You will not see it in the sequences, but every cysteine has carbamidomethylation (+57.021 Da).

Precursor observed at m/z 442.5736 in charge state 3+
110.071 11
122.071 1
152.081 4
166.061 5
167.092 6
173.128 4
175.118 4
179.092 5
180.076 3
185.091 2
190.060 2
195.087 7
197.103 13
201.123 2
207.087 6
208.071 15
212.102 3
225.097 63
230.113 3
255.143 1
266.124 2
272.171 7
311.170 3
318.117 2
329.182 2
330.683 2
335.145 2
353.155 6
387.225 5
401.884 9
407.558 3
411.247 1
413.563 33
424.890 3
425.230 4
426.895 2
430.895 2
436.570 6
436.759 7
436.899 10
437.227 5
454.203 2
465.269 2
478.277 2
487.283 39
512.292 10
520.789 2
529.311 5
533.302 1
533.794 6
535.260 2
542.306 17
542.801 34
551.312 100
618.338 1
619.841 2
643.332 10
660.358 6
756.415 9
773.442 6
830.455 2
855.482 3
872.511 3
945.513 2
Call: SHQTVLMTRPR (confidence 0.99)
Modifications: none
Chemical formula: C55H96N20O16S
Monoisotopic mass: 1324.7034 Da
Precursor mass error: -3.3 ppm
Cleavages seen: 8 of 10
Species: Homo sapiens
Precursor neutral mass: 1324.699 Da
Ion assignments: 110.071 -> imm(H); 173.128 -> int(TV-CO); 175.118 -> y1; 197.103 -> a2; 201.123 -> int(TV); 207.087 -> b2-H2O; 212.102 -> int(QT-H2O); 225.097 -> b2; 230.113 -> int(QT); 255.143 -> y2-NH3; 266.124 -> int(HQ); 272.171 -> y2; 311.170 -> int(QTV-H2O); 329.182 -> int(QTV); 330.683 -> y5²⁺; 335.145 -> b3-H2O; 353.155 -> b3; 387.225 -> y6²⁺; 411.247 -> y3-NH3; 413.563 -> y10³⁺; 436.570 -> precursor-H2O³⁺; 436.759 -> y7²⁺; 436.899 -> precursor-NH3³⁺; 454.203 -> b4; 478.277 -> y8-H2O²⁺; 487.283 -> y8²⁺; 512.292 -> y4-NH3; 535.260 -> b5-H2O; 542.306 -> y9-H2O²⁺; 542.801 -> y9-NH3²⁺; 551.312 -> y9²⁺; 619.841 -> y10²⁺; 643.332 -> y5-NH3; 660.358 -> y5; 756.415 -> y6-NH3; 773.442 -> y6; 855.482 -> y7-NH3; 872.511 -> y7

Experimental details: The biological source of the sample is Homo sapiens. Ion dissociation was performed by HCD.